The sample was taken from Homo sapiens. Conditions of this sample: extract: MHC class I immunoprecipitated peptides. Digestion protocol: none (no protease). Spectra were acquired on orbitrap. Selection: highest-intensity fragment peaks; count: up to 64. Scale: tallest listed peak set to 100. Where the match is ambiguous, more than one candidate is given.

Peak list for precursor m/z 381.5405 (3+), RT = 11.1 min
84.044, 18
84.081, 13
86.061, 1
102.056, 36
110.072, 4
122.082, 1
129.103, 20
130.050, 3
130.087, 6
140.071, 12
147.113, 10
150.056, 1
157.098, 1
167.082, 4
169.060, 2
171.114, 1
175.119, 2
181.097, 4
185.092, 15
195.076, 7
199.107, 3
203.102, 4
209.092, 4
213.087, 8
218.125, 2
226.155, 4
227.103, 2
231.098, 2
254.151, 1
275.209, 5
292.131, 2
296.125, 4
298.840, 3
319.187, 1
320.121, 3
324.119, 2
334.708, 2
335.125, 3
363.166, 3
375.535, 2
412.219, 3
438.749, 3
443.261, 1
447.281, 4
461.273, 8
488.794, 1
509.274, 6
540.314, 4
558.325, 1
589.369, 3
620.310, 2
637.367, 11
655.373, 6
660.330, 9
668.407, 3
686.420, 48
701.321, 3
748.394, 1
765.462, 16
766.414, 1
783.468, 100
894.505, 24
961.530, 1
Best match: ETEPPKGEKK (secure, 99%)
Modifications: none | Calculated mass: 1141.5979 Da | From protein: AF4/FMR2 family member 4 (AFF4, Q9UHB7) | Observed mass: 1141.600 Da | Residues whose order the peaks leave open: E1-T2, G7-E8
Assigned peaks:
- 783.468: y7
- 686.420: y6
- 102.056: a1
- 894.505: y8-H2O
- 129.103: y1-H2O
- 84.044: imm. E-H2O
- 765.462: y7-H2O
- 84.081: imm. K-NH3
- 637.367: internal PPKGEK
- 147.113: y1
- 213.087: b2-H2O
- 461.273: y4
- 509.274: internal PPKGE
- 130.087: y1-NH3
- 275.209: y2
- 226.155: internal PK
- 540.314: internal PKGEK
- 209.092: internal EP-H2O
- 203.102: a2
- 589.369: y5
- 668.407: y6-H2O
- 199.107: internal EP-CO
- 412.219: internal PKGE
- 334.708: y6-H2O^2
- 231.098: b2
- 375.535: parent-H2O^3
- 227.103: internal EP
- 443.261: y4-H2O